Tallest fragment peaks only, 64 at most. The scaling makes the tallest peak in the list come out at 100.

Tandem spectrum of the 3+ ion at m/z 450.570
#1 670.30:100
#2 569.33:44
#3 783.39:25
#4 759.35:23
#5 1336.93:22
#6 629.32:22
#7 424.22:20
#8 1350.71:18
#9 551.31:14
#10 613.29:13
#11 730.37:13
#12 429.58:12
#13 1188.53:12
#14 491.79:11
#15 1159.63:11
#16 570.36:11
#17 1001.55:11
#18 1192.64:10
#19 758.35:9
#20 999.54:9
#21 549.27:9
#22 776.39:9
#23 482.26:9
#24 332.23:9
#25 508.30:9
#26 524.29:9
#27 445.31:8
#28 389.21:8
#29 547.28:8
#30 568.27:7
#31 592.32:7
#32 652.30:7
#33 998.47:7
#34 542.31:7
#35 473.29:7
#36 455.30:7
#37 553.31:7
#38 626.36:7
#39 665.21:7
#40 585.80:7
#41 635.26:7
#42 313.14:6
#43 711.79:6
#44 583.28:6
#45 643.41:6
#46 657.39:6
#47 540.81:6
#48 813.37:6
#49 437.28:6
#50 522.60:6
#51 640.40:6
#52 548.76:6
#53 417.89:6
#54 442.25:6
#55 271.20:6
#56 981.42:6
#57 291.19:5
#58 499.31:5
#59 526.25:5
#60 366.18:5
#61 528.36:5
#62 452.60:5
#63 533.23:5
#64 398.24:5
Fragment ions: 332.23 = y3, 445.31 = y4, 629.32 = b5, 758.35 = b6, 730.37 = a6
Leading candidate: LRETEEM(ox)LGKK
Posterior probability: 0.90
Chemical formula: C56H100N16O20S; Share of listed intensity explained: 9%; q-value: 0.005; Protein: Charged multivesicular body protein 4c (CHMP4C, Q96CF2); Taxon: Homo sapiens; Measured neutral mass: 1348.688 Da

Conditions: The sample originates from Homo sapiens. Experimental condition: material: esophageal biopsy. Proteins were cut into peptides with trypsin. Instrument of acquisition: timsTOF Pro 2.